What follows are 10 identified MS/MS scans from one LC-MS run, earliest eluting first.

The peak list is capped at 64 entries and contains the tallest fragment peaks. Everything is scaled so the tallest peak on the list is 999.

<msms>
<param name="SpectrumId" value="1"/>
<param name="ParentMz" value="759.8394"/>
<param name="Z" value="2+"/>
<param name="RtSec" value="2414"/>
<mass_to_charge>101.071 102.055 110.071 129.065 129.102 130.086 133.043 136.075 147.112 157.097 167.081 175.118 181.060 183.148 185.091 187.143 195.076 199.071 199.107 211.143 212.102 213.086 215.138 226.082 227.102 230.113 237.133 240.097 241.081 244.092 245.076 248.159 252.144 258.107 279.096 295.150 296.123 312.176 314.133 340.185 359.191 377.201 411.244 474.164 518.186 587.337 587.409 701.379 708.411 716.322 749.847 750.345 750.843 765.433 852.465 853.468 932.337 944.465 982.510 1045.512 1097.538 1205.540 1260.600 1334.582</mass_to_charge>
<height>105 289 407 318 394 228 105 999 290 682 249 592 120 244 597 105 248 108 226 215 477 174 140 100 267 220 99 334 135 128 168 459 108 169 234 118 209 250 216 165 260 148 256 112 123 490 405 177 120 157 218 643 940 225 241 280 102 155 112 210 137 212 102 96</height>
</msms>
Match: SPEC[+57.0215]TNENPLETK (99%)
Mods: carbamidomethylation on C4
Chemical formula: C61H99N17O26S
Precursor error: -1.7 ppm
Precursor neutral mass: 1517.664 Da
Assigned peaks: 147.112 [y1], 248.159 [y2], 377.201 [y3], 587.337 [y5], 701.379 [y6], 944.465 [y8], 1045.512 [y9], 1205.540 [y10], 1334.582 [y11], 716.322 [y12(2+)], 185.091 [b2], 314.133 [b3], 474.164 [b4], 932.337 [b8], 129.102 [y1-H2O], 130.086 [y1-NH3], 359.191 [y3-H2O], 167.081 [b2-H2O], 296.123 [b3-H2O], 157.097 [a2], 340.185 [int(PLE)], 102.055 [immonium E], 133.043 [immonium C(cam)]
Looks chimeric with: QEYDESGPSIVHR, 2+, precursor 758.85. Ions: 175.118 [y1], 258.107 [b2], 312.176 [y2], 411.244 [y3], 708.411 [y6], 765.433 [y7], 852.465 [y8]

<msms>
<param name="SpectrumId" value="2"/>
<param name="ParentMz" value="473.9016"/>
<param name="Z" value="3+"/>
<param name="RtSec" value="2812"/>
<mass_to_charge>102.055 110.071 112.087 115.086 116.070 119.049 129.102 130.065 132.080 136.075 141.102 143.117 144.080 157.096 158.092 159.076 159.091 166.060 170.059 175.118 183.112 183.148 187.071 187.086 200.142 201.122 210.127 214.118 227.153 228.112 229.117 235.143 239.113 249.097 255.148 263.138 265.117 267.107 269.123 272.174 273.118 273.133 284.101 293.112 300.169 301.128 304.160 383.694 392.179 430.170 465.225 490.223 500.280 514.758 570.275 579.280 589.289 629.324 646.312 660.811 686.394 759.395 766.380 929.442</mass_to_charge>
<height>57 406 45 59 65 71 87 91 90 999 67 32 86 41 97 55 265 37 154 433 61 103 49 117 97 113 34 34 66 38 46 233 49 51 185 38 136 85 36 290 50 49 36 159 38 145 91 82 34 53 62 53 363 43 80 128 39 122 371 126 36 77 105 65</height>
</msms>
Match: VYEVYHEPIDR (99%)
Mods: none
Chemical formula: C65H94N16O20
Precursor error: -0.0 ppm
Precursor neutral mass: 1418.683 Da
Assigned peaks: 175.118 [y1], 500.280 [y4], 629.324 [y5], 766.380 [y6], 383.694 [y6(2+)], 929.442 [y7], 465.225 [y7(2+)], 514.758 [y8(2+)], 579.280 [y9(2+)], 660.811 [y10(2+)], 263.138 [b2], 392.179 [b3], 158.092 [y1-NH3], 273.118 [y2-NH3], 570.275 [y9-H2O(2+)], 235.143 [a2], 201.122 [int(EV-CO)], 229.117 [int(EV)], 239.113 [int(HE-CO)], 249.097 [int(HE-H2O)], 265.117 [int(YE-CO)], 267.107 [int(HE)], 273.133 [int(YH-CO)], 293.112 [int(YE)], 301.128 [int(YH)], 430.170 [int(YHE)], 102.055 [immonium E], 110.071 [immonium H], 112.087 [immonium R-NH3], 136.075 [immonium Y]
Looks chimeric with: WIGVGEER, 2+, precursor 473.24. Ions: 300.169 [b2], 304.160 [y2], 490.223 [y4], 589.289 [y5], 646.312 [y6], 759.395 [y7]

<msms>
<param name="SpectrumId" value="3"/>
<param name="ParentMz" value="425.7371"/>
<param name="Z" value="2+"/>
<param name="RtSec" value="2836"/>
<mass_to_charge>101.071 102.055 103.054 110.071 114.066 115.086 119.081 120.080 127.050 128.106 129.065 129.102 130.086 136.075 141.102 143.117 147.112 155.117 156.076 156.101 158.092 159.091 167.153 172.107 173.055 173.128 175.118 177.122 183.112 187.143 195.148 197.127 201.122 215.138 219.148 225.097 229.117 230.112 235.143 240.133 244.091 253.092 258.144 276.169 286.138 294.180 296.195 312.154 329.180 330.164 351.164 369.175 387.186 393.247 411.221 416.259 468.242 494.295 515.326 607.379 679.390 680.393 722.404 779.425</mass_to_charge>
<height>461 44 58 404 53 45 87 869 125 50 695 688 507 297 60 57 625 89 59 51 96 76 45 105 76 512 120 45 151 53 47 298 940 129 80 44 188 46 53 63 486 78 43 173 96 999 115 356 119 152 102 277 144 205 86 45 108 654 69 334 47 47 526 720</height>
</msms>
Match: AGDITVFK (99%)
Mods: none
Chemical formula: C39H63N9O12
Precursor error: +0.0 ppm
Precursor neutral mass: 849.460 Da
Assigned peaks: 147.112 [y1], 294.180 [y2], 393.247 [y3], 494.295 [y4], 607.379 [y5], 722.404 [y6], 779.425 [y7], 129.065 [b2], 244.091 [b3], 129.102 [y1-H2O], 130.086 [y1-NH3], 276.169 [y2-H2O], 101.071 [a2], 173.055 [int(GD)], 173.128 [int(TV-CO)], 183.112 [int(TV-H2O)], 187.143 [int(IT-CO)], 197.127 [int(IT-H2O)], 201.122 [int(TV)], 215.138 [int(IT)], 229.117 [int(DI)], 286.138 [int(GDI)], 312.154 [int(DIT-H2O)], 330.164 [int(DIT)], 387.186 [int(GDIT)], 120.080 [immonium F]

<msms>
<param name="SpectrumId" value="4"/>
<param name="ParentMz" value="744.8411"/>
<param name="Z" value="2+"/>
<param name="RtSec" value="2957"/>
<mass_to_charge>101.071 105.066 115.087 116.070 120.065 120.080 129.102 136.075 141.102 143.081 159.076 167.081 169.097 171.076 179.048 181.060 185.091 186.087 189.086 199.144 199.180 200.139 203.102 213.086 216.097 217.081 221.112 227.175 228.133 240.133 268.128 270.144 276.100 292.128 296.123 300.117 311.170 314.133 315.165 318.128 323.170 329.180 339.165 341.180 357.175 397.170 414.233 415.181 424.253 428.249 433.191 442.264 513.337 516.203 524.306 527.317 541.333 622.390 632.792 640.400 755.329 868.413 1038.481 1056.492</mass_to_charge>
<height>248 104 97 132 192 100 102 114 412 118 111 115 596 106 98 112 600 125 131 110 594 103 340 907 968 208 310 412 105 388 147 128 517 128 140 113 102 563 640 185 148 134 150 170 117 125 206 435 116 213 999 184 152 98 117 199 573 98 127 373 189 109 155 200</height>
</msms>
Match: STPAATGQNDLPDTT (90%)
Mods: none
Chemical formula: C60H97N17O27
Precursor error: -4.3 ppm
Precursor neutral mass: 1487.668 Da
Assigned peaks: 120.065 [y1], 221.112 [y2], 433.191 [y4], 189.086 [b2], 357.175 [b4], 1056.492 [b11], 203.102 [y2-H2O], 318.128 [y3-H2O], 415.181 [y4-H2O], 171.076 [b2-H2O], 268.128 [b3-H2O], 339.165 [b4-H2O], 1038.481 [b11-H2O], 329.180 [a4], 240.133 [int(PAA)], 270.144 [int(TPA)], 296.123 [int(PDT-H2O)], 314.133 [int(PDT)], 341.180 [int(TPAA)], 101.071 [immonium Q]

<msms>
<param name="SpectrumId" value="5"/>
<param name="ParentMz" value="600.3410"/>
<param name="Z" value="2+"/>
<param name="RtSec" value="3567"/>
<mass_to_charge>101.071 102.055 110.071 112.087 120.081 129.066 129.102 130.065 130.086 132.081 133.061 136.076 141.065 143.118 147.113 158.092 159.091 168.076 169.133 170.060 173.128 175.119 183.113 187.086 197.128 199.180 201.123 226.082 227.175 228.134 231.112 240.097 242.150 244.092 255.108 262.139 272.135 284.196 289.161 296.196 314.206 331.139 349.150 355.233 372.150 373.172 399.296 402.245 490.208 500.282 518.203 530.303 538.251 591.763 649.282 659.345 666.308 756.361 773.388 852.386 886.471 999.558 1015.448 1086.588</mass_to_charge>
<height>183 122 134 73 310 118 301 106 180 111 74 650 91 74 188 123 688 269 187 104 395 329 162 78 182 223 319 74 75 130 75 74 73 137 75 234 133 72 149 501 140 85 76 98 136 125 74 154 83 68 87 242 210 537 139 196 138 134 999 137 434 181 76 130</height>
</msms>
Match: LSLINEQINR (99%)
Mods: none
Chemical formula: C51H90N16O17
Precursor error: +0.4 ppm
Precursor neutral mass: 1198.667 Da
Assigned peaks: 175.119 [y1], 289.161 [y2], 402.245 [y3], 530.303 [y4], 659.345 [y5], 773.388 [y6], 886.471 [y7], 999.558 [y8], 500.282 [y8(2+)], 1086.588 [y9], 201.123 [b2], 314.206 [b3], 158.092 [y1-NH3], 272.135 [y2-NH3], 756.361 [y6-NH3], 183.113 [b2-H2O], 296.196 [b3-H2O], 173.128 [a2], 372.150 [int(NEQ)], 101.071 [immonium Q], 102.055 [immonium E], 112.087 [immonium R-NH3]

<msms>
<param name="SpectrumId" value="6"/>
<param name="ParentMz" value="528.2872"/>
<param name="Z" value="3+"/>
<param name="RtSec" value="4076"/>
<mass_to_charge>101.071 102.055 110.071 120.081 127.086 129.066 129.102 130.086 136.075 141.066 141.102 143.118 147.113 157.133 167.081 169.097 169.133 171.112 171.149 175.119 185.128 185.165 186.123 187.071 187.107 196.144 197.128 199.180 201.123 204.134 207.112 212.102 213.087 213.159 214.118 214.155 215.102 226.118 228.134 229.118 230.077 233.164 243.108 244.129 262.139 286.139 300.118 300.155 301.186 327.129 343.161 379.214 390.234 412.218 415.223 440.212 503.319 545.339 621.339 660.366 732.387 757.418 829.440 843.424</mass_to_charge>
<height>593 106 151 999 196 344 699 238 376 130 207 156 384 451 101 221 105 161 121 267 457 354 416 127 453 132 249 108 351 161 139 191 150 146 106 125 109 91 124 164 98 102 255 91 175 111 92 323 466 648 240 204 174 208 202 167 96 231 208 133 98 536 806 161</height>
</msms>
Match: GANVADLLPNDIKDK (99%)
Mods: none
Chemical formula: C68H115N19O24
Precursor error: +2.2 ppm
Precursor neutral mass: 1581.840 Da
Assigned peaks: 147.113 [y1], 262.139 [y2], 390.234 [y3], 503.319 [y4], 732.387 [y6], 829.440 [y7], 415.223 [y7(2+)], 621.339 [y11(2+)], 129.066 [b2], 243.108 [b3], 129.102 [y1-H2O], 130.086 [y1-NH3], 244.129 [y2-H2O], 187.107 [y3-NH3(2+)], 101.071 [a2], 286.139 [int(VAD)], 300.155 [int(ADL)], 327.129 [int(PND)], 343.161 [int(NDI)], 440.212 [int(LPND)]

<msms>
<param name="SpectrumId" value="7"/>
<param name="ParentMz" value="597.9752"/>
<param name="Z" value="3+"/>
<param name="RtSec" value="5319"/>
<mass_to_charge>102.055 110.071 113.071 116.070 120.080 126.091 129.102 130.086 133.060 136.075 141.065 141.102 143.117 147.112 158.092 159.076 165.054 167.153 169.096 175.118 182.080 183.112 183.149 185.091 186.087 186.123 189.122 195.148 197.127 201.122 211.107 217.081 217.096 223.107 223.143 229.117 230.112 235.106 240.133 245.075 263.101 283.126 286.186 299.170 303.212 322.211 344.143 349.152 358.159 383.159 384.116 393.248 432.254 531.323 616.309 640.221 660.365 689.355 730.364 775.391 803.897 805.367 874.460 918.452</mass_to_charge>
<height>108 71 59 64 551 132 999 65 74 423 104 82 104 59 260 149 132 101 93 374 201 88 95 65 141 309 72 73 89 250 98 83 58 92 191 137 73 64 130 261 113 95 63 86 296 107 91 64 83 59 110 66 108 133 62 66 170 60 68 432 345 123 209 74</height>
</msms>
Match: GKFDIDELVDEVEKR (99%)
Mods: none
Chemical formula: C78H126N20O28
Precursor error: -0.7 ppm
Precursor neutral mass: 1790.904 Da
Assigned peaks: 175.118 [y1], 303.212 [y2], 432.254 [y3], 531.323 [y4], 660.365 [y5], 775.391 [y6], 874.460 [y7], 616.309 [y10(2+)], 730.364 [y12(2+)], 803.897 [y13(2+)], 186.123 [b2], 805.367 [b7], 918.452 [b8], 158.092 [y1-NH3], 286.186 [y2-NH3], 169.096 [b2-NH3], 344.143 [int(DID)], 358.159 [int(IDE)], 102.055 [immonium E], 120.080 [immonium F]

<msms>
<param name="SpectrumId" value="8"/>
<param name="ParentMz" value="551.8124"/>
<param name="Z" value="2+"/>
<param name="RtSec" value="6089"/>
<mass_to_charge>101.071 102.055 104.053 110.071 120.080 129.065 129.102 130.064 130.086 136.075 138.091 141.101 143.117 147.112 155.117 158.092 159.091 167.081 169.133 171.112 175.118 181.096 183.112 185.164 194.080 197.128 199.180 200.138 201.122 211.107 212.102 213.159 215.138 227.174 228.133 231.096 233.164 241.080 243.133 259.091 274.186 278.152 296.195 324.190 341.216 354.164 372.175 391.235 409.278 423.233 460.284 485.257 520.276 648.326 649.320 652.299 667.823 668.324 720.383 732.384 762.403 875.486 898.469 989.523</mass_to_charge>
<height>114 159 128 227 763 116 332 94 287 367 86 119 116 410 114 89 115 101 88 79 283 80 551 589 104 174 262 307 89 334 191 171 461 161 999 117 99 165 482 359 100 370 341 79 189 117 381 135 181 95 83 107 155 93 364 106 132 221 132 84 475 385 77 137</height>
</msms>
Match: LNLLEEIMK (99%)
Mods: none
Chemical formula: C49H87N11O15S
Precursor error: -0.1 ppm
Precursor neutral mass: 1101.610 Da
Assigned peaks: 147.112 [y1], 278.152 [y2], 391.235 [y3], 520.276 [y4], 649.320 [y5], 762.403 [y6], 875.486 [y7], 989.523 [y8], 228.133 [b2], 341.216 [b3], 129.102 [y1-H2O], 130.086 [y1-NH3], 211.107 [b2-NH3], 324.190 [b3-NH3], 200.138 [a2], 354.164 [int(LEE-H2O)], 372.175 [int(LEE)], 485.257 [int(LLEE)], 102.055 [immonium E], 104.053 [immonium M]

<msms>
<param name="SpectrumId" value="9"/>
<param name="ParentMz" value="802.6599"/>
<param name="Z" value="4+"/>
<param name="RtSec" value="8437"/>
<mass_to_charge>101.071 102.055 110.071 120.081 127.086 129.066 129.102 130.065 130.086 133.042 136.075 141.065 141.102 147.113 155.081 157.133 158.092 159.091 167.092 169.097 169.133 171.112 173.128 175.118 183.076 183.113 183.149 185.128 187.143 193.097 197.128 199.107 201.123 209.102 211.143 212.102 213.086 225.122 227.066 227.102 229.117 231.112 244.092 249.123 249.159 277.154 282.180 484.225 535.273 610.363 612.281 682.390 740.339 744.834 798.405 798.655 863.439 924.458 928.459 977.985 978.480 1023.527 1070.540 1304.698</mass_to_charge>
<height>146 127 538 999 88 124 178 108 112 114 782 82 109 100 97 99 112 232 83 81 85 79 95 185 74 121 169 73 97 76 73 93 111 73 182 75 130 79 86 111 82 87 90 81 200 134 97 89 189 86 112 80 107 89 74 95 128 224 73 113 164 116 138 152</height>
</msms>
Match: YLLAHSANQALATEDGFTPLAVALQQGHDR (90%)
Mods: none
Chemical formula: C141H219N41O45
Precursor error: -0.1 ppm
Precursor neutral mass: 3206.610 Da
Assigned peaks: 175.118 [y1], 484.225 [y4], 612.281 [y5], 740.339 [y6], 924.458 [y8], 1023.527 [y9], 1304.698 [y12], 977.985 [y18(2+)], 277.154 [b2], 535.273 [b10(2+)], 158.092 [y1-NH3], 249.159 [a2], 798.405 [prec-NH3(4+)], 157.133 [int(LA-CO)], 171.112 [int(AV)], 183.149 [int(PL-CO)], 185.128 [int(LA)], 199.107 [int(TP)], 209.102 [int(AH)], 211.143 [int(PL)], 231.112 [int(FT-H2O)], 249.123 [int(FT)], 282.180 [int(PLA)], 101.071 [immonium Q], 102.055 [immonium E], 110.071 [immonium H], 120.081 [immonium F], 136.075 [immonium Y], 798.655 [prec-NH3(4+)+i], 978.480 [y18(2+)+i]

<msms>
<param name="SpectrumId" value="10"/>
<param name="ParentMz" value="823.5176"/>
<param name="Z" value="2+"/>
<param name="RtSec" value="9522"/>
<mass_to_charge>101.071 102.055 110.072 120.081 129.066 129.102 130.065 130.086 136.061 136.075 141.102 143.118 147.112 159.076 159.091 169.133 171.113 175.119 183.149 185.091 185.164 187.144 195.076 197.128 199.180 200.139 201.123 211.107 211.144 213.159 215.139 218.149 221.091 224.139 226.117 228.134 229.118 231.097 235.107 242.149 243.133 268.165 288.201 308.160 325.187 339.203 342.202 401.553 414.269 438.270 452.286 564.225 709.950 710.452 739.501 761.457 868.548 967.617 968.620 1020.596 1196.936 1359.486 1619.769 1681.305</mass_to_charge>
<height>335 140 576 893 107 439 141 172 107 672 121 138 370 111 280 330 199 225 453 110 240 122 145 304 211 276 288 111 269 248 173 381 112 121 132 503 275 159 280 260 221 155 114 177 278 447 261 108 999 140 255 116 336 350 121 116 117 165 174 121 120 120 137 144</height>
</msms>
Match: INPLQLVEIVIPVAK (99%)
Mods: none
Chemical formula: C78H136N18O20
Precursor error: +1.7 ppm
Precursor neutral mass: 1645.021 Da
Assigned peaks: 147.112 [y1], 218.149 [y2], 414.269 [y4], 739.501 [y7], 868.548 [y8], 967.617 [y9], 709.950 [y13(2+)], 228.134 [b2], 325.187 [b3], 438.270 [b4], 129.102 [y1-H2O], 130.086 [y1-NH3], 201.123 [y2-NH3], 211.107 [b2-NH3], 308.160 [b3-NH3], 761.457 [b7-NH3], 200.139 [a2], 268.165 [int(PVA)], 339.203 [int(PLQ)], 342.202 [int(LVE)], 452.286 [int(PLQL)], 101.071 [immonium Q], 102.055 [immonium E], 710.452 [y13(2+)+i], 968.620 [y9+i]

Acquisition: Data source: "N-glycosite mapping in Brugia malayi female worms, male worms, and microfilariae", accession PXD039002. Organism: Brugia malayi. The study maps N-linked glycosylation sites across the proteome of the filarial parasite Brugia malayi at three host stages: adult female worms, adult male worms and microfilariae. Tryptic peptides were deglycosylated with PNGase F in 18O water, either without enrichment (total) or after Fbs1-GYR enrichment of N-glycopeptides. Each stage sample was a pooled lysate analysed in technical triplicate. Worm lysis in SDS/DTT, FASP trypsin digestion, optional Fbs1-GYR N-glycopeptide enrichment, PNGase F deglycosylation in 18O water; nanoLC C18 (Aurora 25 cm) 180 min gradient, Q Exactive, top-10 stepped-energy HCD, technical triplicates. Sample conditions: material: microfilariae; time: microfilariae; treatment: PNGase F deglycosylation in 18O water; extract: total tryptic peptides (no enrichment). The digest was prepared with trypsin. Fragment spectra were generated by HCD and measured on Q Exactive.